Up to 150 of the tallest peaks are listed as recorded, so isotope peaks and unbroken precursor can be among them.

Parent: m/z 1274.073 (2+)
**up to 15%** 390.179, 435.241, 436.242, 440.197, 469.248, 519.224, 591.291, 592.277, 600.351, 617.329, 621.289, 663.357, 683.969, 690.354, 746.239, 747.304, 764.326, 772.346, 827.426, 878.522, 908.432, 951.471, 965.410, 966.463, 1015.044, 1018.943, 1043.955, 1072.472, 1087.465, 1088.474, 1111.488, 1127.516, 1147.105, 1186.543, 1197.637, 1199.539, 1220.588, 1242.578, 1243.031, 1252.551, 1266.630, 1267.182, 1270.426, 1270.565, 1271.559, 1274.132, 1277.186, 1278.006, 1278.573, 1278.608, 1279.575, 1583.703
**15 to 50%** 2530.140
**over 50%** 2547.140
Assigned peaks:
| m/z | ion |
|---|---|
| 435.241 | y3 +LM[Oxidation]R |
| 663.357 | y5 +EV |
| 908.432 | y7 +NM |
| 1278.573 | y11 |
| 690.354 | b7 |
| 951.471 | b9 +FN |
| 1111.488 | b10 +C[Carbamidomethyl] |
| 1252.551 | b12-NH3 |
| 2547.140 | precursor |
ID: VGFASEVFNC[Carbamidomethyl]SAPDTGNMEVLM[Oxidation]R - low, 60%

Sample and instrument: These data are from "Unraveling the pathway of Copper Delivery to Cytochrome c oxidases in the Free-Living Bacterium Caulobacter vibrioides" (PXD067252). The sample was obtained from Caulobacter vibrioides NA1000. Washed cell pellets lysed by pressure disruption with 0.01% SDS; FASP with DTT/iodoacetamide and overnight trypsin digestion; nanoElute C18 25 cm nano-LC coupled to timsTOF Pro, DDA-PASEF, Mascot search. Experimental condition: strain: NA1000; material: whole cells. The peptides come from proteins digested with trypsin. Instrument of acquisition: timsTOF Pro.